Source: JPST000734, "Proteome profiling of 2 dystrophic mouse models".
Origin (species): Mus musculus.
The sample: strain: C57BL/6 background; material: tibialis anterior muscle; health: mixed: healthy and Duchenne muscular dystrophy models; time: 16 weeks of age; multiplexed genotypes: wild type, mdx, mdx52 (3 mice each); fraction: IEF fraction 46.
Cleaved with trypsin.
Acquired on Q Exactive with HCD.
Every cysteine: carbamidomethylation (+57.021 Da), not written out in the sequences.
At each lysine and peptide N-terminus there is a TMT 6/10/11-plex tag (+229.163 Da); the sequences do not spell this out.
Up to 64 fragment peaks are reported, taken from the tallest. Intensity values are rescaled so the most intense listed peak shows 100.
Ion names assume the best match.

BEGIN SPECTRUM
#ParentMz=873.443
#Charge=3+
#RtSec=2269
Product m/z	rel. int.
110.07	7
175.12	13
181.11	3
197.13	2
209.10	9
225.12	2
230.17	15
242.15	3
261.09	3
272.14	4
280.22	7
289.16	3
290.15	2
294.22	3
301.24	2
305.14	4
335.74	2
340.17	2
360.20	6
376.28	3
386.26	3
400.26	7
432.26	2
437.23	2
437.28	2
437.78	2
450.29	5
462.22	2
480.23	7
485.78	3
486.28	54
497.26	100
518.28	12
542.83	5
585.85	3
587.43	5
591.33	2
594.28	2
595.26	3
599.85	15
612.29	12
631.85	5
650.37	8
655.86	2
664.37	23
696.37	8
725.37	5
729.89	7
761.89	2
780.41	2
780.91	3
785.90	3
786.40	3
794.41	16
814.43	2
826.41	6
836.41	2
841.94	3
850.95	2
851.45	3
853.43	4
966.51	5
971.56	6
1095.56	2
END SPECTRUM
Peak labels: 175.12 y1, 289.16 y2, 360.20 y3, 497.26 y4, 612.29 y5, 725.37 y6, 853.43 y7, 966.51 y8, 1095.56 y9, 587.43 b1, 294.22 b1++, 432.26 b3++, 518.28 b5++, 631.85 b7++, 696.37 b8++, 761.89 b9++, 826.41 b10++, 272.14 y2-NH3, 480.23 y4-NH3, 595.26 y5-NH3, 836.41 y7-NH3, 971.56 b5-CH4SO, 181.11 int. HA-CO, 209.10 int. HA, 242.15 int. IQ, 261.09 int. EM, 110.07 immonium H, 230.17 intact tag
Rank 1: KM[Oxidation]EGDLNEMEIQLN[Deamidated]HANR via the M+1 peak (prob. 0.90)
Modified residues: oxidation on M2 and deamidation on N14
Matched intensity: 55%
Precursor neutral mass: 2617.307 Da (M+1 peak)